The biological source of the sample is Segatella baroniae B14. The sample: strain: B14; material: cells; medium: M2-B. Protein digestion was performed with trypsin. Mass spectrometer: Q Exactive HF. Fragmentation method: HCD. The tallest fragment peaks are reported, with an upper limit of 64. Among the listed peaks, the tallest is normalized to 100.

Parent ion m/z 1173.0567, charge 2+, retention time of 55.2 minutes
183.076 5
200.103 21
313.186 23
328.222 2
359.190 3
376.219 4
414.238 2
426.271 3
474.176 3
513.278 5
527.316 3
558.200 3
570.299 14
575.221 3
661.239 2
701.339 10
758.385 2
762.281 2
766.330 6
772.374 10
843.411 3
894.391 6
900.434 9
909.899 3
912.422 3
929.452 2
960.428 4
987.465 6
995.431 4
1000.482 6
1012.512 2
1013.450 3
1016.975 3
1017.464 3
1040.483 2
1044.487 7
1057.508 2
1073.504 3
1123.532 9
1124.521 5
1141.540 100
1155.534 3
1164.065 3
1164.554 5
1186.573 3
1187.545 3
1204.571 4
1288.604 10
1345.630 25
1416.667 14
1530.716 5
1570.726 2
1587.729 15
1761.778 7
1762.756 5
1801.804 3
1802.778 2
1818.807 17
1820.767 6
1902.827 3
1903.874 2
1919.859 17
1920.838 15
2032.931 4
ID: AQLLTGC(+71.04)GNAGFPGSGAAMGHQTK
Conf.: strong, 90%
Elemental formula: C98H157N31O32S2
Monoisotopic mass: 2344.1052 Da
Bonds covered: 20 of 23
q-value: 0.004
Species: Segatella baroniae
Residues whose order the peaks leave open: A1-Q2, Q22-K24
Interpreted peaks:
376.22  y3+
513.28  y4+
570.30  y5+
701.34  y6+
772.37  y7+
843.41  y8+
900.43  y9+
987.47  y10+
1044.49  y11+
1141.54  y12+
1288.60  y13+
1345.63  y14+
1416.67  y15+
1530.72  y16+
1587.73  y17+
1761.78  y18+
1818.81  y19+
909.90  y19++
1919.86  y20+
960.43  y20++
2032.93  y21+
1016.98  y21++
1073.50  y22++
200.10  b2+
313.19  b3+
426.27  b4+
527.32  b5+
758.39  b7+
929.45  b9+
1000.48  b10+
1057.51  b11+
1204.57  b12+
359.19  y3-NH3+
1123.53  y12-H2O+
1124.52  y12-NH3+
1902.83  y20-NH3+
183.08  b2-NH3+
912.42  b9-NH3+
1040.48  b11-NH3+
1186.57  b12-H2O+
1187.55  b12-NH3+
1164.55  prec-NH3++
328.22  int. LLT